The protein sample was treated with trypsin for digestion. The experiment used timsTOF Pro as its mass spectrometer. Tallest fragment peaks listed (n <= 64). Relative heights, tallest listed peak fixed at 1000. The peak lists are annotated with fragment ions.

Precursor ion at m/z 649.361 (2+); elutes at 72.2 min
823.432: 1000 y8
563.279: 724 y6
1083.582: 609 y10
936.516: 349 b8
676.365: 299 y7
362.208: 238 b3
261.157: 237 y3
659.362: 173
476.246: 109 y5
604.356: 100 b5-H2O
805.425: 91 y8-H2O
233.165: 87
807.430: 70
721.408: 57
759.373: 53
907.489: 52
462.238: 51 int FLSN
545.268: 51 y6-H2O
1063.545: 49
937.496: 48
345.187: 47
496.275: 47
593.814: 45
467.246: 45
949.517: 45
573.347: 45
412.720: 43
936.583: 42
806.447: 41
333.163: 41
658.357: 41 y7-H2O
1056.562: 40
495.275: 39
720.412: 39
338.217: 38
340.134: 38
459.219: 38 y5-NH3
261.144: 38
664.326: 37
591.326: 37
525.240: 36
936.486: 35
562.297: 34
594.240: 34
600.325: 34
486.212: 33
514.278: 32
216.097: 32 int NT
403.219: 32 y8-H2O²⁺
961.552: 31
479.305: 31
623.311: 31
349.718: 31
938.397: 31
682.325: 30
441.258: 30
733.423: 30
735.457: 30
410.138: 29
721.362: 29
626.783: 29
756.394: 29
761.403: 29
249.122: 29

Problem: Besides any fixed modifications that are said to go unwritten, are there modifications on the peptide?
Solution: No, none to report.

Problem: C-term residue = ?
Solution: Lysine, K.

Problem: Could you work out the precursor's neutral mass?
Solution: 1296.707 Da, where the mass equals 2 times (m/z − 1.00728).

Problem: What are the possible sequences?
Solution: TIFIFLSNTGGK
Conf.: 0.99

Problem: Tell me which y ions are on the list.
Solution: y3, y5, y6, y7, y8 and y10.

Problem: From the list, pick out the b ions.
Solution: b3 and b8.

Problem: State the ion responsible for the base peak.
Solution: That's y8 at m/z 823.432, in other words the last 8 residues (FLSNTGGK), charge 1+.

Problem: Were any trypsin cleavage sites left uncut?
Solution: No site was missed.